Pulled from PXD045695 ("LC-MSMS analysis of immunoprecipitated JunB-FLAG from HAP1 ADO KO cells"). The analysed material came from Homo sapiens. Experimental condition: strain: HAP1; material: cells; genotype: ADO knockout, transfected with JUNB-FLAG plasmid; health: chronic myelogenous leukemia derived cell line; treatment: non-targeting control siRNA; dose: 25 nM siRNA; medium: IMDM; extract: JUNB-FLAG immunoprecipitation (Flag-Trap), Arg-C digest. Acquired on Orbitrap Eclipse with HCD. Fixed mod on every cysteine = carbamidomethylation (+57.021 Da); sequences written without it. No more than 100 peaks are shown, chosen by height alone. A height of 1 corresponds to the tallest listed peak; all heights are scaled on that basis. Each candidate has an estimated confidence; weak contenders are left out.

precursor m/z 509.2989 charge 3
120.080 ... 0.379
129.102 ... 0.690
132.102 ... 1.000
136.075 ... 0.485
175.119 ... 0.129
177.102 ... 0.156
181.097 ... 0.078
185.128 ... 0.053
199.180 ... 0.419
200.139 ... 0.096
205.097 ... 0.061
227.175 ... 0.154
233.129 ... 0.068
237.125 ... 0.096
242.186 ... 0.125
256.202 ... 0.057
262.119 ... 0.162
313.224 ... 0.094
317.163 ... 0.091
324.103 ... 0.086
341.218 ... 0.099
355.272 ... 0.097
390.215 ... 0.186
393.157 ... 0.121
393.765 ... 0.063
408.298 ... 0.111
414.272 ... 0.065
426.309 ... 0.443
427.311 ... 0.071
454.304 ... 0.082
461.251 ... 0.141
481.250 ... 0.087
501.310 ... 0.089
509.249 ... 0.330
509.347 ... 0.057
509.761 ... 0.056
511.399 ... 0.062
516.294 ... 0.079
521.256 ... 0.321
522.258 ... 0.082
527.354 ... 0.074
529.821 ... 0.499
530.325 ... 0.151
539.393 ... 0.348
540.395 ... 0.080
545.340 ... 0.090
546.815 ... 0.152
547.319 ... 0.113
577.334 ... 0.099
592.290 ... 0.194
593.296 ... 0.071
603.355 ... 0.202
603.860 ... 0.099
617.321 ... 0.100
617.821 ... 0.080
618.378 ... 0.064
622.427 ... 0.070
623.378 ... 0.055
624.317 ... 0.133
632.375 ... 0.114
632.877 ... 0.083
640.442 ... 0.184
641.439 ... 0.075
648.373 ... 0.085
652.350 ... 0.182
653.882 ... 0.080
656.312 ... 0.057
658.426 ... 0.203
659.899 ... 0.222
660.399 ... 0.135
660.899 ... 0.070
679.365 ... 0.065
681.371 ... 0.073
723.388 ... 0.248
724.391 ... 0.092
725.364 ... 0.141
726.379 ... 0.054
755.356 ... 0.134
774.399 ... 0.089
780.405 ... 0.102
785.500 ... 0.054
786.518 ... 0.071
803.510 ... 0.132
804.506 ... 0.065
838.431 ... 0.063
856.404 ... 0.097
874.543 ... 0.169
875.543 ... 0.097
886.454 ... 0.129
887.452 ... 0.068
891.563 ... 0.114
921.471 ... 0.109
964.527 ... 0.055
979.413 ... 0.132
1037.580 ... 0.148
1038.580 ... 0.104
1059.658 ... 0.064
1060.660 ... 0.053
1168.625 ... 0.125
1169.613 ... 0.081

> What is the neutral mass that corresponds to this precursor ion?
Taking the proton mass 1.00728 off the m/z and then multiplying by 3 gives 1524.875 Da.

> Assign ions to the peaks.
y(1) at 132.102, y(6) at 652.350, y(7) at 723.388, y(8) at 886.454, b(2) at 227.175, b(3) at 355.272, b(4) at 426.309, b(5) at 539.393, b(6) at 640.442, b(7) at 803.510, b(8) at 874.543, b(10) at 1059.658, b(12)^2+ at 632.375, b(4)-18 at 408.298, b(6)-18 at 622.427, b(7)-18 at 785.500, b(12)-18^2+ at 623.378, a(2) at 199.180, a(5) at 511.399, internal-GFG at 262.119, internal-LKA at 313.224, internal-KGFG at 390.215, internal-GFGM at 393.157, internal-KAIT at 414.272, imm. F at 120.080, imm. Y at 136.075, b(4) 13C at 427.311, b(5) 13C at 540.395, b(12)^2+ 13C at 632.877, y(7) 13C at 724.391, b(8) 13C at 875.543, y(8) 13C at 887.452, b(10) 13C at 1060.660

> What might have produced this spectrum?
LLKAITYAKGFGML - 0.99